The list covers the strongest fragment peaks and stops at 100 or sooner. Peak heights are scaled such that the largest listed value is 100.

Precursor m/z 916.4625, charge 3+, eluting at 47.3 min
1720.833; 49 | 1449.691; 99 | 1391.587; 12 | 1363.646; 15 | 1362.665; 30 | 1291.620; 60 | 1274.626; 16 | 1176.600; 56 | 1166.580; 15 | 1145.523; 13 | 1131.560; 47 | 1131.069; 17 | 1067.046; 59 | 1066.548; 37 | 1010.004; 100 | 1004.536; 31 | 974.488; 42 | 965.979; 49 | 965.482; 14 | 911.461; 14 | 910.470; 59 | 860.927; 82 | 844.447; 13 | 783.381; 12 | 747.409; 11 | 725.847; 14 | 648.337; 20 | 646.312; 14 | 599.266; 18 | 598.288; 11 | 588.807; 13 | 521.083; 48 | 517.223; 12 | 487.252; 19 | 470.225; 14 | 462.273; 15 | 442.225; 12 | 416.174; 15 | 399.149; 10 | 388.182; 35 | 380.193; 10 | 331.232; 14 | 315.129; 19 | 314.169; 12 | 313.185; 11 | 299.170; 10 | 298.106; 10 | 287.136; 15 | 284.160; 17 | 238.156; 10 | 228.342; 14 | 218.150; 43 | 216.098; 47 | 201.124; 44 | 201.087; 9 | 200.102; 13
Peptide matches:
  VTTNAEIAQVGTISAN(+0.98)GDKEVGEMIAK, probability 0.99
Elemental formula: C115H195N31O44S
Mass error: -1.4 ppm
Bonds covered: 18 of 26
Source protein: Chaperonin GroEL (groEL, B8H163)
Position in protein: 138-164
Organism: Caulobacter vibrioides
Observed mass: 2746.366 Da
Order not shown by the fragments: V1-T2, T3-N4, G11-I13, G17-D18, K19-E20, G22-E23, A26-K27
Peak assignments: 200.102 [int(AQ)], 201.087 [int(AE)], 201.124 [b2], 216.098 [int(TN)], 218.150 [y2], 284.160 [b3-H2O], 287.136 [int(TNA)], 299.170 [int(AQV)], 313.185 [int(IAQ)], 314.169 [int(AEI)], 315.129 [int(NAE)], 331.232 [y3], 388.182 [int(TTNA)], 416.174 [int(TNAE)], 462.273 [y4], 470.225 [b5-NH3], 487.252 [b5], 588.807 [y11(2+)], 598.288 [b6-H2O], 599.266 [b6-NH3], 646.312 [y12(2+)], 648.337 [y6], 747.409 [y7], 783.381 [b8-NH3], 860.927 [y17(2+)], 910.470 [y18(2+)], 911.461 [b9-NH3], 965.482 [y19-H2O(2+)], 965.979 [y19-NH3(2+)], 974.488 [y19(2+)], 1004.536 [y9], 1010.004 [y20(2+)], 1066.548 [y21(2+)], 1067.046 [y21(2+)+i], 1131.069 [y22(2+)], 1166.580 [y23(2+)], 1176.600 [y11], 1291.620 [y12], 1362.665 [y13], 1449.691 [y14], 1720.833 [y17]

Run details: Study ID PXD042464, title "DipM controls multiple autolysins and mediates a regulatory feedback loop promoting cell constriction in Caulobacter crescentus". The analysed material came from Caulobacter vibrioides. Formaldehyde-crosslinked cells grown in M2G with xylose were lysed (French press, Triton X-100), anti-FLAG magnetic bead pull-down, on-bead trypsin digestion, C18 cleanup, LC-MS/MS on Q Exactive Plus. Experimental condition: strain: NA1000 derivative; material: cells; extract: anti-FLAG co-immunoprecipitation after formaldehyde crosslinking. Protease: trypsin. The instrument was Q Exactive Plus, and the fragmentation method was HCD.